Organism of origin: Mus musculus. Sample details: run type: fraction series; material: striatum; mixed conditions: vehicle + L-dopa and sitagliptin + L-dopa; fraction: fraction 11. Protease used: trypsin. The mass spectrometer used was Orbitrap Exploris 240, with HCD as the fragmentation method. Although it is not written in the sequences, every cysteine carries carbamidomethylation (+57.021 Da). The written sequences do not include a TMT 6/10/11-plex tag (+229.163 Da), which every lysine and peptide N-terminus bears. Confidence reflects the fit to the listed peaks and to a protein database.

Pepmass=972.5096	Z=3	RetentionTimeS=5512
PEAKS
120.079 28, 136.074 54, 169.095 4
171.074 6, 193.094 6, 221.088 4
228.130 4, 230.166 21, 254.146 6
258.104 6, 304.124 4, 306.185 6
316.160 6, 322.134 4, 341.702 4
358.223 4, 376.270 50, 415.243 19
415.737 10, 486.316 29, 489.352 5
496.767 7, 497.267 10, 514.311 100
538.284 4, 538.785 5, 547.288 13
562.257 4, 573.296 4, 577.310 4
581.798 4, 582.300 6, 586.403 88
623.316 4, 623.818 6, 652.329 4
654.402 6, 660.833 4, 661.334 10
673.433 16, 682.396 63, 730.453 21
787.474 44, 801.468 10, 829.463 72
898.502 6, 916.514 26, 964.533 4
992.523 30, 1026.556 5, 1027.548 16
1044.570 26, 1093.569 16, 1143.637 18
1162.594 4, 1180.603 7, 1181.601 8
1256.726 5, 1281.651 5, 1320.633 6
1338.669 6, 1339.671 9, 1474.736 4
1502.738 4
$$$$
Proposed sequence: GAGVPAFYTSTGYGTLVQEGGSPIK
P(correct): 0.99
Elemental formula: C127[13C]8H209N29[15N]2O40
Calculated mass: 2914.5482 Da
Error: -14.1 ppm
Peptide ends: one end was not made by the enzyme
Ion assignments:
120.079	imm(F)
136.074	imm(Y)
169.095	internal PA
193.094	internal GY-CO
221.088	internal GY
228.130	internal VQ
230.166	intact tag
254.146	internal GVP
258.104	internal QE
304.124	internal TGY-H2O
316.160	internal PAF
322.134	internal TGY
358.223	b2
376.270	y1
415.243	b3
486.316	a4
489.352	y2
514.311	b4
586.403	y3
654.402	a6
673.433	y4
682.396	b6
730.453	y5
787.474	y6
801.468	a7
829.463	b7
898.502	y7-H2O
916.514	y7
964.533	a8
992.523	b8
1026.556	y8-H2O
1027.548	y8-NH3
1044.570	y8
1093.569	b9
1143.637	y9
1162.594	b10-H2O
1180.603	b10
1181.601	b10 13C
1256.726	y10
1281.651	b11
1338.669	b12
1339.671	b12 13C